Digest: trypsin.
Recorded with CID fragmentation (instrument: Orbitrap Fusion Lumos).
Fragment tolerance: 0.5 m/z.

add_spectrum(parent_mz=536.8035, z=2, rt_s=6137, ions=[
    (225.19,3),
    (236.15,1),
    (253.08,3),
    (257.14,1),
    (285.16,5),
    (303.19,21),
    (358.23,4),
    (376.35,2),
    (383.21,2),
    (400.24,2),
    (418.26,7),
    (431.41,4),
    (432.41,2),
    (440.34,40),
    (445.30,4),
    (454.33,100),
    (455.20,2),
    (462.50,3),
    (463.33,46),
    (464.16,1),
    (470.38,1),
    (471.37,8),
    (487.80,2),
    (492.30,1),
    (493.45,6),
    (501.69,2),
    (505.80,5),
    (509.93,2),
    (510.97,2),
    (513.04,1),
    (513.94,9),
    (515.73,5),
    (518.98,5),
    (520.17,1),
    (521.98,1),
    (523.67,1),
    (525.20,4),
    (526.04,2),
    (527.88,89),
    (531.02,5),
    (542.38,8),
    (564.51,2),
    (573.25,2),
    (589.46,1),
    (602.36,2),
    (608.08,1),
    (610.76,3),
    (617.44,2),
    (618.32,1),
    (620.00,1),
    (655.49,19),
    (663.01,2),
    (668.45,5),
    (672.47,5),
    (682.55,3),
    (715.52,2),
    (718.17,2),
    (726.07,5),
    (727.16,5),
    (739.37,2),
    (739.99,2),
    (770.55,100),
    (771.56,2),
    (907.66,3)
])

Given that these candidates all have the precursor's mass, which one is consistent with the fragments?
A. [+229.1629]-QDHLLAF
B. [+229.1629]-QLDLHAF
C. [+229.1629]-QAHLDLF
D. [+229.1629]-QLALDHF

(D)
Count of matched b and y ions: 7 for A, 7 for B, 4 for C and 12 for D.

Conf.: firm
Assignments: 285.16: y2-H2O+; 303.19: y2+; 358.23: b1+; 400.24: y3-H2O+; 418.26: y3+; 454.33: b2-NH3+ or b6++; 471.37: b2+; 527.88: prec-H2O++; 542.38: b3+; 655.49: b4+; 715.52: y6+; 770.55: b5+; 771.56: b5+ isotope; 907.66: b6+